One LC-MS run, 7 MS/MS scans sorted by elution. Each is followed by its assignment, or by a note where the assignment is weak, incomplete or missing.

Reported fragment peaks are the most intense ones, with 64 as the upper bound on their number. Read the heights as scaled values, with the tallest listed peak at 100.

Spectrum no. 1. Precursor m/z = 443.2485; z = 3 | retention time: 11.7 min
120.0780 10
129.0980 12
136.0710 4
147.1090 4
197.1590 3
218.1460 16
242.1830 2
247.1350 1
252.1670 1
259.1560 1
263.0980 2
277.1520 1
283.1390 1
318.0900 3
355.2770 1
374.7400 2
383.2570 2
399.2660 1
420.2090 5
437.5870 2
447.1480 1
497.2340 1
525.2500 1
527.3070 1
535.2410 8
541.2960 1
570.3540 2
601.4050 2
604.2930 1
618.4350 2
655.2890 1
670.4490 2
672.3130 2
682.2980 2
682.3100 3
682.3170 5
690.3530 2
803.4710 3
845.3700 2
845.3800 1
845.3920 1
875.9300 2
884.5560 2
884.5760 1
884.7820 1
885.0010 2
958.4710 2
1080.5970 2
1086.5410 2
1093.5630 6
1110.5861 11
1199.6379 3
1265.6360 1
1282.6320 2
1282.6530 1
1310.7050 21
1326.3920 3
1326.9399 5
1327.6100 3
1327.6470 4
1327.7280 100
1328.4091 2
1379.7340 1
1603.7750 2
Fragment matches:
m/z 120.0780: imm(F)
m/z 147.1090: y1+
m/z 218.1460: y2+
m/z 242.1830: b2+
m/z 318.0900: internal DSD
m/z 355.2770: internal IKI
m/z 420.2090: y4+
m/z 437.5870: prec-NH3+++
m/z 535.2410: y5+
m/z 682.3100: y6+
m/z 845.3700: y7+
m/z 958.4710: y8+
m/z 1086.5410: y9+
m/z 1093.5630: b9-NH3+
m/z 1110.5861: b9+
m/z 1199.6379: y10+
m/z 1327.7280: prec+
Peptide matches:
* KIKIYFDSDAK, almost certain, 99%

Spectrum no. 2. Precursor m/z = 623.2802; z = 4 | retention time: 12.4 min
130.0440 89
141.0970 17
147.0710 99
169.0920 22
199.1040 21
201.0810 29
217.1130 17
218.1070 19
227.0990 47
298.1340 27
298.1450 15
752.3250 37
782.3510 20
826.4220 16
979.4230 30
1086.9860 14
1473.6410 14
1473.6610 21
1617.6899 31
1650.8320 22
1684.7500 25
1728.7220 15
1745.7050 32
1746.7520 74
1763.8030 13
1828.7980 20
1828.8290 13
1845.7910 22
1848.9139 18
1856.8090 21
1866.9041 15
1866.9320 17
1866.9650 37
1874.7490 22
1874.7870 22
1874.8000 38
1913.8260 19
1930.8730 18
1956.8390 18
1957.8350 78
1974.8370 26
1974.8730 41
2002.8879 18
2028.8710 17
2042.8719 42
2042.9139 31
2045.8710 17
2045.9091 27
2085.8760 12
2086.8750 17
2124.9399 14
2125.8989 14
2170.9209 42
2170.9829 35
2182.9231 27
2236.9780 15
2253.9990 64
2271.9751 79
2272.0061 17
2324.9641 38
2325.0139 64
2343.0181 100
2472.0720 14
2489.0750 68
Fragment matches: nothing assigned
Peptide matches: no reliable match

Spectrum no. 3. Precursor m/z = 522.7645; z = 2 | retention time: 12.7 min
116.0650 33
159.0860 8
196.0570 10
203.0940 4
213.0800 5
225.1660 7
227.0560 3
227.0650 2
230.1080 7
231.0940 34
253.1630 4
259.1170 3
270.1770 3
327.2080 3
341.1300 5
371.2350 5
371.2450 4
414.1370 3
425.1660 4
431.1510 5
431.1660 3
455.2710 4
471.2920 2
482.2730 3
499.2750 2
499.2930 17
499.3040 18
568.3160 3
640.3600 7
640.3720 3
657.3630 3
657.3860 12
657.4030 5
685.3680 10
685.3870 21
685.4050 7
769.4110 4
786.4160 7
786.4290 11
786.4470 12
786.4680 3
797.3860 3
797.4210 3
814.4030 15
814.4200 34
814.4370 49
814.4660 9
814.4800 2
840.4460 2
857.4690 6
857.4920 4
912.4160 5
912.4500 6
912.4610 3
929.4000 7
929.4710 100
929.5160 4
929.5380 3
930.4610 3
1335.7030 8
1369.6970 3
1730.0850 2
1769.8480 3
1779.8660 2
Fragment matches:
m/z 213.0800: y2-H2O+
m/z 231.0940: y2+
m/z 253.1630: b2-NH3+
m/z 371.2450: b3+
m/z 431.1660: internal WED
m/z 482.2730: b4-NH3+
m/z 499.3040: b4+
m/z 657.3860: a5+
m/z 685.3870: b5+
m/z 786.4290: a6+
m/z 797.3860: b6-NH3+
m/z 814.4200: b6+
m/z 912.4160: b7-NH3+
m/z 929.4710: b7+
m/z 930.4610: b7+ isotope
Peptide matches:
* RITQWEDP, highly likely, 90%

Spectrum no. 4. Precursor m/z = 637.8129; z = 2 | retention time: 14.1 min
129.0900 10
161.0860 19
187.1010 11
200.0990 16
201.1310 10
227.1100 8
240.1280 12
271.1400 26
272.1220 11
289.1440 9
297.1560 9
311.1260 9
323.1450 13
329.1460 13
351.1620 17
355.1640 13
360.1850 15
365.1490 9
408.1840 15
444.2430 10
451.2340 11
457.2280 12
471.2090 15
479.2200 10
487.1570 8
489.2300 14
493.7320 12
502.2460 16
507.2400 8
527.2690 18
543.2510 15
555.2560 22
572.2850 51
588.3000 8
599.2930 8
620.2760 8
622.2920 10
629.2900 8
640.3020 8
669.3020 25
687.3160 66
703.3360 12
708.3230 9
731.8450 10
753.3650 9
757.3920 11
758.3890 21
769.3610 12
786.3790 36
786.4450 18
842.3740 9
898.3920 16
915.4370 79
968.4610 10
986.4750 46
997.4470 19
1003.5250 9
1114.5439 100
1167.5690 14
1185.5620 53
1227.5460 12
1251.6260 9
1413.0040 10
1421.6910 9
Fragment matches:
m/z 161.0860: y2+
m/z 200.0990: internal AQ
m/z 240.1280: b2+
m/z 271.1400: y3-H2O+
m/z 272.1220: y3-NH3+
m/z 289.1440: y3+
m/z 297.1560: b3+
m/z 329.1460: internal EAQ
m/z 360.1850: y4+
m/z 471.2090: y5-H2O+
m/z 489.2300: y5+
m/z 493.7320: b9++
m/z 555.2560: b5-NH3+
m/z 572.2850: b5+
m/z 588.3000: y6+
m/z 629.2900: prec-NH3++
m/z 669.3020: b6-H2O+
m/z 687.3160: b6+
m/z 703.3360: y7+
m/z 758.3890: a7+
m/z 769.3610: b7-NH3+
m/z 786.3790: b7+
m/z 898.3920: b8-NH3+
m/z 915.4370: b8+
m/z 968.4610: b9-H2O+
m/z 986.4750: b9+
m/z 1114.5439: b10+
m/z 1167.5690: b11-H2O+
m/z 1185.5620: b11+
Peptide matches:
* (-17.03)-QKGFQDVEAQAA, almost certain, 99%

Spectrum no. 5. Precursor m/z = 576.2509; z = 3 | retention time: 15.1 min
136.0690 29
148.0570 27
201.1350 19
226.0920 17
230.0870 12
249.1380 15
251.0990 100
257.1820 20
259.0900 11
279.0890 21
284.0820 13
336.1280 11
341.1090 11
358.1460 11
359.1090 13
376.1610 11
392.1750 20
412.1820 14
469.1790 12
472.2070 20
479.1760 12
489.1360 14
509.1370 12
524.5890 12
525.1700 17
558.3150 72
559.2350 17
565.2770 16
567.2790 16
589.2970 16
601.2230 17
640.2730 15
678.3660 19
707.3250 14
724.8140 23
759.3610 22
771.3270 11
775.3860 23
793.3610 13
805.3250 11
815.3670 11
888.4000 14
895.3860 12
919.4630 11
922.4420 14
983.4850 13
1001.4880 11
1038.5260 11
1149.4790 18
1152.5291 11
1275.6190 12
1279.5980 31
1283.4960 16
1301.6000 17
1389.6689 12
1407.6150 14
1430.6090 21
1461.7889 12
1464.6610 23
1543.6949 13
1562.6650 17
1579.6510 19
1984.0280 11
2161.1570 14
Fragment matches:
m/z 148.0570: y1+
m/z 251.0990: a2+
m/z 279.0890: b2+
m/z 392.1750: b3+
m/z 589.2970: b5-H2O+
m/z 640.2730: b10++
m/z 724.8140: y12++
m/z 775.3860: b6-H2O+
m/z 793.3610: b6+
m/z 805.3250: y7+
m/z 922.4420: b7+
m/z 1279.5980: b10+
m/z 1407.6150: b11+
m/z 1430.6090: y12-H2O+
m/z 1464.6610: b12+
m/z 1562.6650: b13-NH3+
m/z 1579.6510: b13+
Peptide matches:
* DYIKSWEDNQQGDE, highly likely, 85%

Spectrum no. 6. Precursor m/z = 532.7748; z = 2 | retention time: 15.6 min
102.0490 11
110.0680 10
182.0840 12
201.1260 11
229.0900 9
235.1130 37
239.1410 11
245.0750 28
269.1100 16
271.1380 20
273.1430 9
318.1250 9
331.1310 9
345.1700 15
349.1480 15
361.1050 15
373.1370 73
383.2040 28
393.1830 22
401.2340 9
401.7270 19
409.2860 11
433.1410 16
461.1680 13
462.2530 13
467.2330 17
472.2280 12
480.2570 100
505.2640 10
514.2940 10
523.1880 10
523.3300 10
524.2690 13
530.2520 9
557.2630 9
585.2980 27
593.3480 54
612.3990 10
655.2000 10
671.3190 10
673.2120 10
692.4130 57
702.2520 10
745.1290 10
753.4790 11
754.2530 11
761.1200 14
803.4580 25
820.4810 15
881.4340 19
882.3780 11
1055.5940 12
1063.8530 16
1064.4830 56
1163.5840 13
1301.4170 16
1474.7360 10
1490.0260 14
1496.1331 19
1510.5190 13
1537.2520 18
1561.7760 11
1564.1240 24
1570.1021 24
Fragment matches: nothing assigned
Peptide matches: no confident match

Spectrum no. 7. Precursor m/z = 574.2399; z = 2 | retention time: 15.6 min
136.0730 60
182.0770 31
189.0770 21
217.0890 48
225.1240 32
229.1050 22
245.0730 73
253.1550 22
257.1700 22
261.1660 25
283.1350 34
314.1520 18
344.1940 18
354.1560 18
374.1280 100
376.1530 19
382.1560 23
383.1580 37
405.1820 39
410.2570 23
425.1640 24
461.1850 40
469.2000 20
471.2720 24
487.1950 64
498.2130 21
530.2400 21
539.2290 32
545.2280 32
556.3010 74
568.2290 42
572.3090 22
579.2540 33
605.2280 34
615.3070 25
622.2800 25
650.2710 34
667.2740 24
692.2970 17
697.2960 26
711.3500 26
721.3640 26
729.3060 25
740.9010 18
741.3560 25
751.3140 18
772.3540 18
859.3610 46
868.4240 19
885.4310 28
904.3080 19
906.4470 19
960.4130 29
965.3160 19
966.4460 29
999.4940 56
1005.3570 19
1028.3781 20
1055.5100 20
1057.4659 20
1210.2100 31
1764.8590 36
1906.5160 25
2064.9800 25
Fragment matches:
m/z 136.0730: imm(Y)
m/z 182.0770: y1+
m/z 217.0890: a2+
m/z 245.0730: b2+
m/z 283.1350: y2+
m/z 374.1280: b3+
m/z 469.2000: b4-H2O+
m/z 487.1950: b4+
m/z 498.2130: y4+
m/z 650.2710: b5+
m/z 885.4310: y7-H2O+
Peptide matches:
* DEELYSQTY, highly likely, 90%

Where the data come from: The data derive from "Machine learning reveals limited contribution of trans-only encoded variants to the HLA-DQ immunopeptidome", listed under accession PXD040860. Species: Homo sapiens. Undigested sample; no protease applied. Instrument for these spectra: TripleTOF 5600.